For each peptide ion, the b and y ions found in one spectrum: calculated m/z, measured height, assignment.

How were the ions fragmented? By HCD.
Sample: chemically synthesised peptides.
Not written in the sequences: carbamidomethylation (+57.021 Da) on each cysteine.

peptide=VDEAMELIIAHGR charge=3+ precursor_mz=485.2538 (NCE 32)
175.119 12 y1
185.103 5 y3++
215.103 57 b2
220.622 5 y4++
232.140 19 y2
277.164 11 y5++
333.706 3 y6++
344.145 13 b3
369.199 39 y3
390.248 9 y7++
415.182 6 b4
440.236 71 y4
454.769 11 y8++
520.289 18 y9++
546.223 2 b5
553.320 100 y5
555.808 6 y10++
620.329 5 y11++
666.405 65 y6
675.265 5 b6
677.843 5 y12++
779.489 41 y7
788.349 3 b7
901.434 1 b8
908.531 28 y8
1014.518 1 b9
1039.572 10 y9
1085.555 1 b10
1110.609 6 y10

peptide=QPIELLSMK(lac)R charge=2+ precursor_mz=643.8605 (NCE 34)
175.119 48 y1
226.119 9 b2
339.203 6 b3
375.235 8 y2
410.241 2 y6++
468.245 3 b4
506.276 17 y3
593.308 91 y4
706.392 100 y5
819.476 71 y6
912.486 2 b8
948.518 56 y7
1061.602 77 y8
1158.655 3 y9

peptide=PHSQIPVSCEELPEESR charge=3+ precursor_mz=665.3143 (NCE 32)
175.119 5 y1
235.119 11 b2
262.151 16 y2
282.150 1 b5++
309.148 25 y5++
322.151 5 b3
330.677 15 b6++
365.690 2 y6++
380.211 2 b7++
391.194 9 y3
423.727 2 b8++
450.210 18 b4
494.733 1 y8++
503.742 1 b9++
520.236 6 y4
563.294 59 b5
568.264 8 b10++
574.748 2 y9++
617.289 100 y5
632.785 7 b11++
689.327 1 b12++
716.325 3 y12++
730.373 22 y6
759.415 15 b7
802.375 1 b14++
846.447 5 b8
859.416 28 y7
988.458 12 y8
1006.477 1 b9
1135.520 3 b10
1148.489 4 y9
1235.521 10 y10
1264.563 7 b11
1377.647 2 b12

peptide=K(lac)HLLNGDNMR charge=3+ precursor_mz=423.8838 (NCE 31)
175.119 53 y1
210.605 1 y3++
268.118 3 y4++
306.159 31 y2
338.182 100 b2
339.700 6 b5++
353.650 1 y6++
368.211 8 b6++
420.202 53 y3
451.266 92 b3
535.229 20 y4
564.350 29 b4
592.251 43 y5
678.393 8 b5
706.294 16 y6
735.415 3 b6
850.442 1 b7

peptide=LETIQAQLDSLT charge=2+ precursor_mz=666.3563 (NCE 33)
120.066 56 y1
233.150 30 y2
243.134 100 b2
344.182 92 b3
457.266 20 b4
548.293 5 y5
585.324 28 b5
656.361 37 b6
676.351 4 y6
784.420 39 b7
897.504 16 b8
1012.531 10 b9
1099.563 6 b10

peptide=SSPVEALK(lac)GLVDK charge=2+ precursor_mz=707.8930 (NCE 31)
147.113 34 y1
175.071 8 b2
262.140 41 y2
272.124 12 b3
361.208 9 y3
366.219 3 y6++
371.193 8 b4
471.251 2 b9++
474.292 9 y4
500.235 1 b5
522.800 2 y9++
531.314 52 y5
571.272 8 b6
572.335 13 y10++
620.861 71 y11++
731.430 34 y6
844.514 33 y7
884.472 3 b8
915.551 38 y8
941.494 1 b9
1044.594 100 y9
1143.662 7 y10
1153.646 1 b11
1240.715 11 y11
1268.673 1 b12

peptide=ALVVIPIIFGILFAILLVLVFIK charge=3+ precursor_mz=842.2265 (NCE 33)
147.113 48 y1
185.128 22 b2
204.136 18 y3++
260.197 70 y2
284.197 100 b3
383.265 88 b4
496.349 45 b5

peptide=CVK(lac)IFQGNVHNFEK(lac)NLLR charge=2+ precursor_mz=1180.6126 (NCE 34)
175.119 100 y1
288.203 10 y2
515.330 12 y4
715.446 24 y5
844.489 27 y6
905.455 31 b7
991.557 31 y7
1105.600 44 y8
1242.659 69 y9
1341.727 15 y10
1512.792 51 y12
1640.850 15 y13
1787.919 33 y14

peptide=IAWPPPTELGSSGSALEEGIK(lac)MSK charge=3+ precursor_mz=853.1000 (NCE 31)
147.113 39 y1
185.128 58 b2
234.145 68 y2
339.696 1 y5++
365.185 73 y3
371.208 62 b3
432.728 3 y7++
468.261 32 b4
497.250 20 y8++
553.792 10 y9++
565.301 100 y4
589.310 11 y10++
678.385 12 y5
735.407 66 y6
763.414 5 b7
864.450 84 y7
892.456 24 b8
897.943 2 y17++
993.492 86 y8
1005.540 1 b9
1045.520 50 y20++
1062.562 5 b10
1094.046 40 y21++
1097.057 2 b21++
1106.576 51 y9
1149.594 1 b11
1177.613 19 y10
1264.645 9 y11
1293.647 2 b13
1321.667 17 y12
1380.679 5 b14
1408.699 7 y13
1495.731 6 y14
1552.752 1 y15
1564.801 2 b16
1665.836 1 y16
1693.843 2 b17
1794.879 1 y17
1992.979 2 y19
1992.991 2 b20

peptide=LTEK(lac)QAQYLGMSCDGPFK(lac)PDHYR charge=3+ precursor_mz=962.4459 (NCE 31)
175.119 9 y1
215.139 100 b2
338.182 2 y2
344.164 8 y5++
372.200 9 b6++
444.222 1 y6++
475.241 23 y3
544.298 17 b4
590.268 2 y4
594.793 22 y9++
652.307 7 y10++
672.356 11 b5
687.321 66 y5
743.393 5 b6
869.869 1 y14++
871.452 6 b7
887.437 9 y6
999.950 4 b17++
1034.505 8 y7
1034.515 8 b8
1131.558 11 y8
1188.580 26 y9
1303.607 8 y10

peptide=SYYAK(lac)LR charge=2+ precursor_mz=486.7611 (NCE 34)
175.119 24 y1
251.103 11 b2
280.182 1 y4++
288.203 6 y2
361.713 1 y5++
414.166 1 b3
488.319 17 y3
559.356 52 y4
722.420 100 y5
885.483 2 y6

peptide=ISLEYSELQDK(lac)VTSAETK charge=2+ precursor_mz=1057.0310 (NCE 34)
147.113 37 y1
201.123 100 b2
248.160 46 y2
314.207 20 b3
377.203 15 y3
443.250 28 b4
448.240 36 y4
535.272 57 y5
606.313 10 b5
636.320 100 y6
735.388 45 y7
935.504 22 y8
1050.531 38 y9
1178.590 50 y10
1291.674 22 y11
1507.749 35 y13
1670.812 12 y14

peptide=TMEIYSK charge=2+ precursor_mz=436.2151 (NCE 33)
147.113 64 y1
233.095 30 b2
362.138 14 b3
385.691 28 y6++
397.208 16 y3
770.375 100 y6